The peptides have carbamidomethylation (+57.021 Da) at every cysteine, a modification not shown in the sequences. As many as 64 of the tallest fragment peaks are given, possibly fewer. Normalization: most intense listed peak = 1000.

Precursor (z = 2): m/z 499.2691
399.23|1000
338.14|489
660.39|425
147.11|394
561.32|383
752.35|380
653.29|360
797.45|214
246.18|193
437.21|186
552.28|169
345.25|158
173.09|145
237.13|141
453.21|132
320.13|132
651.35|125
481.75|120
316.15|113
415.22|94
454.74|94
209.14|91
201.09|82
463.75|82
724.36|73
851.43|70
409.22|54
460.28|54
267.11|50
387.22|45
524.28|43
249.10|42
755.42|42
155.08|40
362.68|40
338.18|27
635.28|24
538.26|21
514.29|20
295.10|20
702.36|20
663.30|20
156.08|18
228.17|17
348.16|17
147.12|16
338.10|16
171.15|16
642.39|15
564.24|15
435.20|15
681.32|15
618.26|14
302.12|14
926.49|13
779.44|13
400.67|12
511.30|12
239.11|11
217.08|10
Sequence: AEHVTDVVK (0.99)
Modifications: none | Mass error: -0.4 ppm | Share of listed intensity explained: 87% | Protein: Tumor protein p73 (TP73, O15350) | Protein positions: 184-192 | Taxon: Homo sapiens | Measured neutral mass: 996.524 Da
Identified fragments:
y1	147.11
a2	173.09
b2	201.09
int(HV-CO)	209.14
int(TD)	217.08
y2-H2O	228.17
int(HV)	237.13
int(EH-CO)	239.11
y2	246.18
int(EH-H2O)	249.10
int(EH)	267.11
int(VTD)	316.15
b3-H2O	320.13
b3	338.14
int(HVT)	338.18
y3	345.25
y7++	399.23
a4	409.22
int(VTDV)	415.22
b4	437.21
int(HVTD)	453.21
y8-H2O++	454.74
y4	460.28
y8++	463.75
b5	538.26
y5	561.32
b6-H2O	635.28
b6	653.29
y6	660.39
a7	724.36
b7	752.35
y7-H2O	779.44
y7	797.45
b8	851.43
y8	926.49

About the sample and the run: The sample was taken from Homo sapiens. Experimental condition: strain: HEK293T; material: virus-like particles; genotype: GAG-unrelated bait (control). Digestion of the proteins employed trypsin. The fragmentation method was HCD.